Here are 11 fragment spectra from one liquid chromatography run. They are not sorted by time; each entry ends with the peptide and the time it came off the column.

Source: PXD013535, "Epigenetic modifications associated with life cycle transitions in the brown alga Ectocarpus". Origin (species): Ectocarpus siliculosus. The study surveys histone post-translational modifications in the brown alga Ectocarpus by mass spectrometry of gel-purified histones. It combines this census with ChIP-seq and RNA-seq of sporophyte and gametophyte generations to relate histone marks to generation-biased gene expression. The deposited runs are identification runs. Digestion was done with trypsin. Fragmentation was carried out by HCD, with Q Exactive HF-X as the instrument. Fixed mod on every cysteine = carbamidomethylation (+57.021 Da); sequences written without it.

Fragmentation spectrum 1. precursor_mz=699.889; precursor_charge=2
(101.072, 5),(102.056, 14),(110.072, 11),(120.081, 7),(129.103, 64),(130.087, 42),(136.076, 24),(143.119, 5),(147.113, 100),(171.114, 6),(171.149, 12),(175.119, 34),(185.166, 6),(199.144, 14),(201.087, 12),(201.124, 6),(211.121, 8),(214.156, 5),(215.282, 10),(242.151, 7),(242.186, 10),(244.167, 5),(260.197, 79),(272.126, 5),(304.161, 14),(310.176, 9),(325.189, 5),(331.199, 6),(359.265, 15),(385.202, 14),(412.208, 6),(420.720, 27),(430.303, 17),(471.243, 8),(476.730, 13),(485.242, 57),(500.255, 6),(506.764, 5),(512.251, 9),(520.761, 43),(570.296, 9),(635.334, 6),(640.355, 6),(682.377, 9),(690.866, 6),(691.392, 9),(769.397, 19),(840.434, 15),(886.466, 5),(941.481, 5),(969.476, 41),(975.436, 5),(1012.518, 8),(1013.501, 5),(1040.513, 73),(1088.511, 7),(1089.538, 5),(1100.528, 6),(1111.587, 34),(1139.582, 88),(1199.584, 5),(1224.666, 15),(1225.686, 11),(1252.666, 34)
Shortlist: {"ARANINEAEAVIK": "almost certain"}
Fragment assignments: y1 at 147.113, b11 at 1139.582, y2 at 260.197, b10 at 1040.513, y1-H2O at 129.103, b9²⁺ at 485.242, b10²⁺ at 520.761, y1-NH3 at 130.087, b9 at 969.476, b12 at 1252.666, a11 at 1111.587, b8²⁺ at 420.720, b7 at 769.397, y4 at 430.303, a12 at 1224.666, b8 at 840.434, y3 at 359.265, b7²⁺ at 385.202, imm. E at 102.056, b9-NH3²⁺ at 476.730, int. EA at 201.087, y2-H2O at 242.186, b11²⁺ at 570.296, b10-NH3²⁺ at 512.251, a10 at 1012.518, b2-NH3 at 211.121, b6 at 640.355, b8-NH3²⁺ at 412.208, int. AV at 171.114, int. AV-CO at 143.119, a9 at 941.481, int. AEA at 272.126
RT (min): 36.9

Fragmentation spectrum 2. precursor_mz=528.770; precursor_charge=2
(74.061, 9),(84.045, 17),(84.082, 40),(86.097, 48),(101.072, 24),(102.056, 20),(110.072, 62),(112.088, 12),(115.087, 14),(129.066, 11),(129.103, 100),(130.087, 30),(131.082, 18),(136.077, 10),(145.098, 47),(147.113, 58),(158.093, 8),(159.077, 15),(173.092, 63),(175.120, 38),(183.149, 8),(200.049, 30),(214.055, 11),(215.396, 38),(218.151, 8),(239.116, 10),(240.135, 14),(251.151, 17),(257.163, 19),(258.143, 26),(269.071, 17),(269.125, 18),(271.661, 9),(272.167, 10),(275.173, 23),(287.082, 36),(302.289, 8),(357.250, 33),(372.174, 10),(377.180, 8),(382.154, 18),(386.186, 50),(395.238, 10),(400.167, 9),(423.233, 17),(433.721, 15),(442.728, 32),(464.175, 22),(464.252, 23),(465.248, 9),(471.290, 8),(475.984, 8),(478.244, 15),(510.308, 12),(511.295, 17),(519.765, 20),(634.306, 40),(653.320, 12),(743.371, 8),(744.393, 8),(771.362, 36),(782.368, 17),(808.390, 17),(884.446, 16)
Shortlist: {"TALHTEEQK": "almost certain"}
Fragment assignments: y1-H2O at 129.103, b2 at 173.092, imm. H at 110.072, y1 at 147.113, y6²⁺ at 386.186, imm. L/I at 86.097, a2 at 145.098, imm. K-NH3 at 84.082, y5 at 634.306, y6 at 771.362, y7²⁺ at 442.728, y1-NH3 at 130.087, y2-NH3 at 258.143, imm. Q at 101.072, y2 at 275.173, imm. E at 102.056, precursor-H2O²⁺ at 519.765, y2-H2O at 257.163, b7 at 782.368, imm. E-H2O at 84.045, int. LH at 251.151, b4 at 423.233, y7 at 884.446, y8²⁺ at 478.244, y7-H2O²⁺ at 433.721, b6 at 653.320, a4 at 395.238, int. HT at 239.116, a1 at 74.061, y6-H2O²⁺ at 377.180
RT (min): 17.9

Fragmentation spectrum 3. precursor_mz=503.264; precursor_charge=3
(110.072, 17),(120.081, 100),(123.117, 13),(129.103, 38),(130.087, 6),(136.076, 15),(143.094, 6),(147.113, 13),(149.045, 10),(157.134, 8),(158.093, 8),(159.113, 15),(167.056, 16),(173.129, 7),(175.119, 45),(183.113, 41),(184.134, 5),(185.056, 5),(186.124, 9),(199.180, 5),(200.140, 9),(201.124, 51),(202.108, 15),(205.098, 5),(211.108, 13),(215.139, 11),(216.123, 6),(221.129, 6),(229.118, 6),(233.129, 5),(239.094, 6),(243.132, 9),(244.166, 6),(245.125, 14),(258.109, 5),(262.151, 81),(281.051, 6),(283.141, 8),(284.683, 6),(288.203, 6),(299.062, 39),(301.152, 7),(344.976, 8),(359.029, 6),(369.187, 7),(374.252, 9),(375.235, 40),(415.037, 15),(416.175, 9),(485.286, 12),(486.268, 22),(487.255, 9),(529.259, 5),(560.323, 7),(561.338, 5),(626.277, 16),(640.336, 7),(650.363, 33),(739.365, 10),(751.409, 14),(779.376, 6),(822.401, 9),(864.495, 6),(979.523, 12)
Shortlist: {"EVDGKDLTFQSIR": "almost certain"}
Fragment assignments: imm. F at 120.081, a2 at 201.124, y1 at 175.119, y3 at 375.235, y5 at 650.363, y4-NH3 at 486.268, b6-H2O at 626.277, y6 at 751.409, b2-H2O at 211.108, y4-H2O at 485.286, y8 at 979.523, int. LT at 215.139, b7-H2O at 739.365, int. DGKD at 416.175, int. GK at 186.124, y1-NH3 at 158.093, y11²⁺ at 640.336, int. DGK at 301.152, y2 at 288.203, y7 at 864.495, b2 at 229.118, b5 at 529.259
RT (min): 50.1

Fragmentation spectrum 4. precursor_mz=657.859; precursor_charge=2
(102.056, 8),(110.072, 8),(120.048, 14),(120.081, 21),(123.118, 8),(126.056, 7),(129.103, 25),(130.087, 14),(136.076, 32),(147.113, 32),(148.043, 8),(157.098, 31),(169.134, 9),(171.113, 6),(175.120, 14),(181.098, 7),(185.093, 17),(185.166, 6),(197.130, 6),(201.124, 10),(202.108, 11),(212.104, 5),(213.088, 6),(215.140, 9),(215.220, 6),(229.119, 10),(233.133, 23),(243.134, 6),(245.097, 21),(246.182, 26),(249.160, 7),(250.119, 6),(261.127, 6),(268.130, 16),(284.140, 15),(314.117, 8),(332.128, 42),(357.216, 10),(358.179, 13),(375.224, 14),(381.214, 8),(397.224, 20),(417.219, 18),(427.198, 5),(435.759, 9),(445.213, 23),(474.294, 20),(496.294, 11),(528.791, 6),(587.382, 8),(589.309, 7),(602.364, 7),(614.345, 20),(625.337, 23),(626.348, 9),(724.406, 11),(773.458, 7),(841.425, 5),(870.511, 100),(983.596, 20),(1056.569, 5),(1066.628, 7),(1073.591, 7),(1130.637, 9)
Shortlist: {"SPM[Oxidation]LPWIVEVK": "almost certain"}
Fragment assignments: y7 at 870.511, b3 at 332.128, y1 at 147.113, a2 at 157.098, y2 at 246.182, y1-H2O at 129.103, int. M[Oxidation]L-CO at 233.133, int. PWIVE at 625.337, b4 at 445.213, int. PM[Oxidation] at 245.097, y8 at 983.596, int. LPW at 397.224, y10²⁺ at 614.345, y4 at 474.294, a4 at 417.219, b2 at 185.093, b3-CH4SO at 268.130, int. PW at 284.140, y1-NH3 at 130.087, y3 at 375.224, int. PM[Oxidation]L at 358.179, int. PWIVEV at 724.406, int. PWIV at 496.294, int. VE at 229.119, int. VE-CO at 201.124, y3-H2O at 357.216, y9 at 1130.637, y7²⁺ at 435.759, b3-H2O at 314.117, b4-CH4SO at 381.214, imm. E at 102.056, y5 at 587.382, y6 at 773.458, y9-CH4SO at 1066.628, int. M[Oxidation]L at 261.127, b7 at 841.425, b4-H2O at 427.198
RT (min): 77.5

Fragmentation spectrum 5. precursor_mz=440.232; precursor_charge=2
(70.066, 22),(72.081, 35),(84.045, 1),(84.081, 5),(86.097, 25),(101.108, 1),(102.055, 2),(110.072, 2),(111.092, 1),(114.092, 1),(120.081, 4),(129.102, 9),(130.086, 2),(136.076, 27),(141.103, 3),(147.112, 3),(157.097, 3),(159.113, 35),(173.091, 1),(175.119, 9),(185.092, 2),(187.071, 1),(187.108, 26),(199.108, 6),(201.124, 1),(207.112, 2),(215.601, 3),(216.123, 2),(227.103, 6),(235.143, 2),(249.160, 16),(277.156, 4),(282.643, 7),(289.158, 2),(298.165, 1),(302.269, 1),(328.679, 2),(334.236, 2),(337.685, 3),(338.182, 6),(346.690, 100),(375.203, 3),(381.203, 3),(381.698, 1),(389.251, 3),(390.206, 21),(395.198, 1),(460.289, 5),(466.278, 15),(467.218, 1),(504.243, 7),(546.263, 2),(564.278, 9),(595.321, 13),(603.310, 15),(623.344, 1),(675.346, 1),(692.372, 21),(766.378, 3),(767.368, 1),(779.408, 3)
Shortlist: {"IYVEAER": "almost certain"}
Fragment assignments: imm. V at 72.081, imm. Y at 136.076, imm. L/I at 86.097, a2 at 249.160, y5 at 603.310, y1 at 175.119, y4 at 504.243, b2 at 277.156, y6 at 766.378, y3 at 375.203, imm. E at 102.055, imm. E-H2O at 84.045
RT (min): 29.4

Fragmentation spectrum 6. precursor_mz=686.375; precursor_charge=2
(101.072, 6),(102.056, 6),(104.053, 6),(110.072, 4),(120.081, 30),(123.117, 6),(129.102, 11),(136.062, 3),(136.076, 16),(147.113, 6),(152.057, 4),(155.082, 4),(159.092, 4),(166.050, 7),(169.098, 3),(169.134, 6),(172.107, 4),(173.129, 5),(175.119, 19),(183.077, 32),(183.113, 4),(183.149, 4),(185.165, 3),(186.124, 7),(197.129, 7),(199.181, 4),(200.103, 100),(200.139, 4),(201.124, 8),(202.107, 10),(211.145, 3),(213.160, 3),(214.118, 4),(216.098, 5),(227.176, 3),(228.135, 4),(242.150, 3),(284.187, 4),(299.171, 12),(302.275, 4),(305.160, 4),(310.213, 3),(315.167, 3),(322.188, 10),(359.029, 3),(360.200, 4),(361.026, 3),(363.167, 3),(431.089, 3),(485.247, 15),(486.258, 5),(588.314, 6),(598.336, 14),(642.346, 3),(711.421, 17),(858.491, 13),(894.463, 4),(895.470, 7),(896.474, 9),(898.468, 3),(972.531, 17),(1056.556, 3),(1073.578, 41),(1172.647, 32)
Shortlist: {"AQVTNFLLYFR": "almost certain"}
Fragment assignments: b2 at 200.103, y8 at 1073.578, y9 at 1172.647, b2-NH3 at 183.077, imm. F at 120.081, y1 at 175.119, y7 at 972.531, y5 at 711.421, imm. Y at 136.076, y3 at 485.247, y4 at 598.336, y6 at 858.491, b3 at 299.171, y2 at 322.188, int. VT at 201.124, imm. Q at 101.072, int. VT-CO at 173.129, int. TN at 216.098, a2 at 172.107, int. VT-H2O at 183.113, int. LL-CO at 199.181, y2-NH3 at 305.160, int. QV at 228.135, int. QV-CO at 200.139, int. VTN at 315.167, int. TNF at 363.167, y10-NH3²⁺ at 642.346, int. LL at 227.176, y8-NH3 at 1056.556
RT (min): 85.7

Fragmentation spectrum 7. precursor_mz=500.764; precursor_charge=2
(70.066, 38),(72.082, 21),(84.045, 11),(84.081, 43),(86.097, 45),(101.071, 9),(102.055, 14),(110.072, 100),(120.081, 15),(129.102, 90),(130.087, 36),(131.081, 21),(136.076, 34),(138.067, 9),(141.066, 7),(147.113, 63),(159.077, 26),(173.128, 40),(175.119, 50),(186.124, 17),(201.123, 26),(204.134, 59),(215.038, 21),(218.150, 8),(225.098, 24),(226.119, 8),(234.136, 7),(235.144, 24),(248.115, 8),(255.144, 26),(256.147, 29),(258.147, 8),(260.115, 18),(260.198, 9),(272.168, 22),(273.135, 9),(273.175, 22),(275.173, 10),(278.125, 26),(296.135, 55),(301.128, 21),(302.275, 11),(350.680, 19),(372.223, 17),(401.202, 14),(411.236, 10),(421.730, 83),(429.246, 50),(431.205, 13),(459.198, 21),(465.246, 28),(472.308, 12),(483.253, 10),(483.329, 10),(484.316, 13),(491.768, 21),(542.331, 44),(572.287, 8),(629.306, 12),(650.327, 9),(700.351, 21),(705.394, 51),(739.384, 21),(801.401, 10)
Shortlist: {"ASHYLGPAGK": "almost certain"}
Fragment assignments: imm. H at 110.072, y1-H2O at 129.102, y8²⁺ at 421.730, y1 at 147.113, y2 at 204.134, b3 at 296.135, y7 at 705.394, y5 at 429.246, imm. L/I at 86.097, y6 at 542.331, imm. K-NH3 at 84.081, imm. P at 70.066, y1-NH3 at 130.087, imm. Y at 136.076, y9²⁺ at 465.246, b3-H2O at 278.125, b2 at 159.077, int. SH at 225.098, int. HY at 301.128, a2 at 131.081, b4 at 459.198, y4 at 372.223, y2-H2O at 186.124, a4 at 431.205, b6 at 629.306, y3 at 275.173, int. HY-CO at 273.135, b5 at 572.287, y3-NH3 at 258.147, int. GPA at 226.119, b2-H2O at 141.066
RT (min): 22.4

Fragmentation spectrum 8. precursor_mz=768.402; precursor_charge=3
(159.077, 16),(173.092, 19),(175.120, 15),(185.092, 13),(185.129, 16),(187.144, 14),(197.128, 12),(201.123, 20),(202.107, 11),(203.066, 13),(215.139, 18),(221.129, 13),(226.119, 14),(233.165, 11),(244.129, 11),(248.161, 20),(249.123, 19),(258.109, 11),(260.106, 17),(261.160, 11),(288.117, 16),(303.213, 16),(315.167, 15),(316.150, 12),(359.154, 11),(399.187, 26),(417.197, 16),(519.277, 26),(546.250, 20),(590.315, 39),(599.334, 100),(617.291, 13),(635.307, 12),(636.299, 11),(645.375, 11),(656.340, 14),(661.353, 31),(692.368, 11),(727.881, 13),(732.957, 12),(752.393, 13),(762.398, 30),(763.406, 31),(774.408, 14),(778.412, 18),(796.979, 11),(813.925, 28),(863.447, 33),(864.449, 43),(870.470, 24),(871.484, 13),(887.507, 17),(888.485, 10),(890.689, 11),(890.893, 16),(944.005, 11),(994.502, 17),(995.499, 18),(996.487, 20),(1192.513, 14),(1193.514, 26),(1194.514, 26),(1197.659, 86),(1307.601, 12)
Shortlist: {"SDITFLATAADPGGVLENLDRK": "almost certain"}
Fragment assignments: y11²⁺ at 599.334, y11 at 1197.659, precursor-H2O³⁺ at 762.398, y16²⁺ at 813.925, b4-H2O at 399.187, y17²⁺ at 870.470, b5-H2O at 546.250, y15²⁺ at 778.412, y7 at 887.507, y2 at 303.213, b4 at 417.197, int. ATAA at 315.167, y6 at 774.408, int. ATA-H2O at 226.119, y14²⁺ at 727.881, b2 at 203.066, b3 at 316.150, int. ATA at 244.129, y13²⁺ at 692.368, int. AAD at 258.109, y5 at 645.375, int. TAAD at 359.154, y18²⁺ at 944.005
Probably co-isolated: TGEFSLGGGDVGDLMTTAAGDVTK, 3+, precursor 767.03. Ions: b2 at 159.077, y2 at 248.161, b3 at 288.117, y5 at 519.277, y6 at 590.315, b6 at 635.307, y7 at 661.353, y9 at 863.447, b13 at 1192.513
RT (min): 85.8

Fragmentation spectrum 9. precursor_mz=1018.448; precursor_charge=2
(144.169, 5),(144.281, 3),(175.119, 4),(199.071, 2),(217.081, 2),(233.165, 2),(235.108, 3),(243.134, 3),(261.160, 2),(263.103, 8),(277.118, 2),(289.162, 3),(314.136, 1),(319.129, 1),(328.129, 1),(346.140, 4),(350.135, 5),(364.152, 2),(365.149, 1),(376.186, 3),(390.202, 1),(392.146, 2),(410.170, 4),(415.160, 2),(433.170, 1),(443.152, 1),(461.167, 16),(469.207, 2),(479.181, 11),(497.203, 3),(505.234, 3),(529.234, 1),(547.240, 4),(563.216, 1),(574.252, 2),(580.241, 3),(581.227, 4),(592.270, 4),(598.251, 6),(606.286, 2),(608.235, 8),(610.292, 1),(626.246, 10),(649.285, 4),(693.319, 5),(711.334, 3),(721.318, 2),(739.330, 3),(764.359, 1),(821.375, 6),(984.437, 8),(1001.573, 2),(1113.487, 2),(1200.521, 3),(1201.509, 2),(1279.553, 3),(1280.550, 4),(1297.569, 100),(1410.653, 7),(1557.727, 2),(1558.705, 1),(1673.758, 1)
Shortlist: {"ESFDFIPSEYGASTSENR": "almost certain"}
Fragment assignments: y12 at 1297.569, b4-H2O at 461.167, b4 at 479.181, b5 at 626.246, b5-H2O at 608.235, int. FD at 263.103, y9 at 984.437, y13 at 1410.653, y8 at 821.375, a5 at 598.251, int. SFD at 350.135, y6 at 693.319, y12²⁺ at 649.285, y1 at 175.119, b3-H2O at 346.140, y12-NH3 at 1280.550, int. FDF at 410.170, y11 at 1200.521, y12-H2O at 1279.553, int. SFDF at 497.203, int. SF at 235.108, b6 at 739.330, y2 at 289.162, y4 at 505.234, int. DFI at 376.186, a6 at 711.334, int. FI-CO at 233.165, b6-H2O at 721.318, int. FI at 261.160, b3 at 364.152, y14 at 1557.727, b2 at 217.081, b2-H2O at 199.071, y5 at 606.286, y10 at 1113.487, y7 at 764.359, int. PSE at 314.136
RT (min): 71.6

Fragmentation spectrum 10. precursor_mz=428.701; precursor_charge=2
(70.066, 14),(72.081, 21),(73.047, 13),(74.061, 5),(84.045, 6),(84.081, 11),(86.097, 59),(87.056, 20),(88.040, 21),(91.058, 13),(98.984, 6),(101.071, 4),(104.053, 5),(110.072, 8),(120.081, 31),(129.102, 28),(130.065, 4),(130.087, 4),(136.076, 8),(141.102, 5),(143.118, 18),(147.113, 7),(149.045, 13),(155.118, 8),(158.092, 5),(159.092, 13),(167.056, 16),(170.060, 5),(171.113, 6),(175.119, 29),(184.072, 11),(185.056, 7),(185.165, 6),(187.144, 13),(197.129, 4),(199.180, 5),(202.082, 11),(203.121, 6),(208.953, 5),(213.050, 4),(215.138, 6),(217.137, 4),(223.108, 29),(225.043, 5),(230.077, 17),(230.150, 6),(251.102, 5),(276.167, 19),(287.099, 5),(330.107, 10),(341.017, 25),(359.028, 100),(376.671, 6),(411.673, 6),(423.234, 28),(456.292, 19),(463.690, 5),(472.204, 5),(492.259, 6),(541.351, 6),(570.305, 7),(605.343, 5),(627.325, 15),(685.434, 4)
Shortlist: {"NDGFFTR": "almost certain"}
Fragment assignments: imm. F at 120.081, y1 at 175.119, y3 at 423.234, imm. D at 88.040, a1 at 87.056, y2 at 276.167, b2 at 230.077, y5 at 627.325, a2 at 202.082, y4 at 570.305, imm. T at 74.061, b3 at 287.099, y1-NH3 at 158.092, b2-NH3 at 213.050
RT (min): 40.8

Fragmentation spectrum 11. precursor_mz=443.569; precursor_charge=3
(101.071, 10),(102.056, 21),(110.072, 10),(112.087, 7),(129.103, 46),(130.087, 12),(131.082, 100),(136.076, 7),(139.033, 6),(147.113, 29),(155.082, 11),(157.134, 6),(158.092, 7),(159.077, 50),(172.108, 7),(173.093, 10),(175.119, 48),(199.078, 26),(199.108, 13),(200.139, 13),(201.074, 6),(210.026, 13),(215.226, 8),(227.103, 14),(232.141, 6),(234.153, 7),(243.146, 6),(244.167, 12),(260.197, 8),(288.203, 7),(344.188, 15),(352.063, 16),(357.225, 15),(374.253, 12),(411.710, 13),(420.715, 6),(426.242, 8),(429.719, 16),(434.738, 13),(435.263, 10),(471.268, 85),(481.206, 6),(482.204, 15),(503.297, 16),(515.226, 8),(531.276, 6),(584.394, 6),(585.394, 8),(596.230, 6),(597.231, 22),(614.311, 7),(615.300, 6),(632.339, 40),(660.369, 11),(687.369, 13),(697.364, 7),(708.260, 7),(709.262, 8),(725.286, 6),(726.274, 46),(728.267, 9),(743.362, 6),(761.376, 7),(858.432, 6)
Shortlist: {"RSLNPEEEAKR": "almost certain"}
Fragment assignments: b4 at 471.268, y1 at 175.119, y5 at 632.339, imm. E at 102.056, y4 at 503.297, y7²⁺ at 429.719, b3 at 357.225, y3 at 374.253, y1-NH3 at 158.092, b6 at 697.364, imm. R-NH3 at 112.087, y6 at 761.376, y6-H2O at 743.362, y7-H2O²⁺ at 420.715, y7 at 858.432, y4-H2O²⁺ at 243.146
RT (min): 21.1